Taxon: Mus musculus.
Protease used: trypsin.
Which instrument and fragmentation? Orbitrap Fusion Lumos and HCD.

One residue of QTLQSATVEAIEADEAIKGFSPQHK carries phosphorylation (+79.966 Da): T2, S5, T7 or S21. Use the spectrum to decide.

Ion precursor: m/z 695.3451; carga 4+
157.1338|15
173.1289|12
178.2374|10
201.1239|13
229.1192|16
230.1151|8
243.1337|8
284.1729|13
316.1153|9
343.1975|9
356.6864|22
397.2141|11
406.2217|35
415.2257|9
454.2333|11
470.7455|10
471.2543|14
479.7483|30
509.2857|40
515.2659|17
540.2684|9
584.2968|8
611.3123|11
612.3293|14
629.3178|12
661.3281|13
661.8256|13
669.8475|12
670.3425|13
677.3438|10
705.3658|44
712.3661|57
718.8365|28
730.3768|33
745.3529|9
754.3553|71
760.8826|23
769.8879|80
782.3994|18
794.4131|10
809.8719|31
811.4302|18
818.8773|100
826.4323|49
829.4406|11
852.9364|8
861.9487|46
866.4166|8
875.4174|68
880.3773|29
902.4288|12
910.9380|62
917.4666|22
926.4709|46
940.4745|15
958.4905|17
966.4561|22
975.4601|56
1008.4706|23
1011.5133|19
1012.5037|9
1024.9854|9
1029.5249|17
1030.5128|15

Position of the modification: S21. Written out: QTLQSATVEAIEADEAIKGFS[+79.9663]PQHK. There is a fit between y13^2 at 754.3553, y14^2 at 818.8773 and y15^2 at 875.4174 and S21, and none between y13^2 at 754.3553, y14^2 at 818.8773 and y15^2 at 875.4174 and T7. When tested against y13^2 at 754.3553, y14^2 at 818.8773 and y15^2 at 875.4174, the placement at S21 holds and the placement at S5 does not. It is S21, and not T2, that fits y13^2 at 754.3553, y14^2 at 818.8773 and y15^2 at 875.4174.

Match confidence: almost certain
Peak annotations: 173.1289: int. TV-CO, 201.1239: int. TV, 229.1192: int. VE, 230.1151: b2, 243.1337: int. IE, 284.1729: y2, 316.1153: int. EAD, 343.1975: b3, 454.2333: b4-NH3, 471.2543: b4, 509.2857: y4, 611.3123: b6-H2O, 612.3293: y11-H3PO4^2, 661.3281: y11^2, 661.8256: y11^2 iso1, 669.8475: y12-H3PO4^2, 705.3658: y13-H3PO4^2, 712.3661: b7-H2O, 718.8365: y12^2, 730.3768: b7, 745.3529: y13-H2O^2, 754.3553: y13^2, 769.8879: y14-H3PO4^2, 782.3994: y7-H3PO4, 809.8719: y14-H2O^2, 811.4302: b8-H2O, 818.8773: y14^2, 826.4323: y15-H3PO4^2, 829.4406: b8, 861.9487: y16-H3PO4^2, 866.4166: y15-H2O^2, 875.4174: y15^2, 880.3773: y7, 902.4288: y16-NH3^2, 910.9380: y16^2, 926.4709: y17-H3PO4^2, 940.4745: b9-H2O, 958.4905: b9, 966.4561: y17-H2O^2, 975.4601: y17^2, 1008.4706: y8, 1011.5133: b10-H2O, 1012.5037: b10-NH3, 1024.9854: y18^2, 1029.5249: b10